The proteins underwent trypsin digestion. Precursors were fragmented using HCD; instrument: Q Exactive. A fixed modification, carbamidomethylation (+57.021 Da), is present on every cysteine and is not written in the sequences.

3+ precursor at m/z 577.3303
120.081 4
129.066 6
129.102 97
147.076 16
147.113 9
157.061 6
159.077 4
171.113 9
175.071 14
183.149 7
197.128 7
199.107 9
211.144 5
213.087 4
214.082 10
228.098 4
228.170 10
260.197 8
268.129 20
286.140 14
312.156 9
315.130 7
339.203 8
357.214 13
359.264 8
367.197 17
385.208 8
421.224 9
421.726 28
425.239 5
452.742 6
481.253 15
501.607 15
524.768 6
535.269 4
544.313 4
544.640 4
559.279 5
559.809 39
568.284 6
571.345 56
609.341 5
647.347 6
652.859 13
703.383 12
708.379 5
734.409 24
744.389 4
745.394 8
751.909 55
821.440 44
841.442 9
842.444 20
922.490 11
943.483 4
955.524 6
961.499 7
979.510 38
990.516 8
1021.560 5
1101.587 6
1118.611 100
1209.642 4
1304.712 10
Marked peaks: [(147.113, "y1"), (647.347, "y6"), (1021.560, "y9"), (1118.611, "y10"), (559.809, "y10(2+)"), (609.341, "y11(2+)"), (1304.712, "y12"), (652.859, "y12(2+)"), (703.383, "y13(2+)"), (751.909, "y14(2+)"), (501.607, "y14(3+)"), (228.170, "b2"), (129.102, "y1-18"), (1101.587, "y10-17"), (211.144, "b2-17"), (268.129, "PTS-18 internal"), (286.140, "PTS internal"), (385.208, "PTSV internal"), (120.081, "imm. F")]
Putative peptide: VKPTSVPAFRPGAQFK
ID confidence: 99%
Lower-ranked matches: none
Mods: none
Formula: C81H128N22O20
Share of listed intensity explained: 46%
Backbone bonds with an ion: 8 of 15
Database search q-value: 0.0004
Residues whose order the peaks leave open: V1-K2, A8-R10, P11-F15
Probably co-isolated: SSGTSYPDVLK (2+), giving b2 175.071, y2 260.197, y3 359.264, y5 571.345, y6 734.409, y7 821.440, y8 922.490, y9 979.510